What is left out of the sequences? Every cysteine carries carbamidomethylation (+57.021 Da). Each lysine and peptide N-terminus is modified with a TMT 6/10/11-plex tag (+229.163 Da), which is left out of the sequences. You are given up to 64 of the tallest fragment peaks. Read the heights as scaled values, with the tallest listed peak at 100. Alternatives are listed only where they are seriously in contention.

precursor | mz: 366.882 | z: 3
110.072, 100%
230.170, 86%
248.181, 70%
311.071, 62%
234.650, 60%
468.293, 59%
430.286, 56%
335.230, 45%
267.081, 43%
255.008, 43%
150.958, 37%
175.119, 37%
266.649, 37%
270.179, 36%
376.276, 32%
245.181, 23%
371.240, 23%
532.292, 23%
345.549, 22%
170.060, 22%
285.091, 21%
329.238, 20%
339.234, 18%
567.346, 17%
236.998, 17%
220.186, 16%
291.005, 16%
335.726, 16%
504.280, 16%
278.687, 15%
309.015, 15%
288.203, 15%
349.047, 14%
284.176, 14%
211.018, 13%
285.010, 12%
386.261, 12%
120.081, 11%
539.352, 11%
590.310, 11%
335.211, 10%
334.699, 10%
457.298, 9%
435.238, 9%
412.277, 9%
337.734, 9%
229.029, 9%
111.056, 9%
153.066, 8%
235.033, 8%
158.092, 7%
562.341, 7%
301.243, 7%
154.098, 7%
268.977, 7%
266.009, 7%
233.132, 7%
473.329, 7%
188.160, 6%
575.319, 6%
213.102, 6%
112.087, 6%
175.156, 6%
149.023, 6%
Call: VTHPM[+15.9949]IR, probability 0.99
Chemical formula: C45[13C]4H84N13[15N]O12S
Calculated mass: 1097.6218 Da
Matched intensity: 44%
Backbone bonds with an ion: 6 of 6
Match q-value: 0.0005
Precursor neutral mass: 1097.624 Da
Stretches of unproven order: none
Peaks accounted for: 110.072 (imm(H)) | 230.170 (intact tag) | 234.650 (y_4-CH4SO++) | 468.293 (y_4-CH4SO+) | 430.286 (b_2+) | 175.119 (y_1+) | 266.649 (y_4++) | 371.240 (y_3-CH4SO+) | 532.292 (y_4+) | 345.549 (p-CH4SO+++) | 329.238 (b_1+) | 567.346 (b_3+) | 288.203 (y_2+) | 284.176 (b_3++) | 539.352 (a_3+) | 435.238 (y_3+) | 412.277 (b_2-H2O+) | 158.092 (y_1-NH3+) | 301.243 (a_1+) | 112.087 (imm(R-NH3))

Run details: The sample originates from Oceanidesulfovibrio marinus. Sample conditions: run type: fraction series; strain: CS1; material: cells. The protease here was trypsin. How were the spectra acquired? On Q Exactive Plus, using HCD.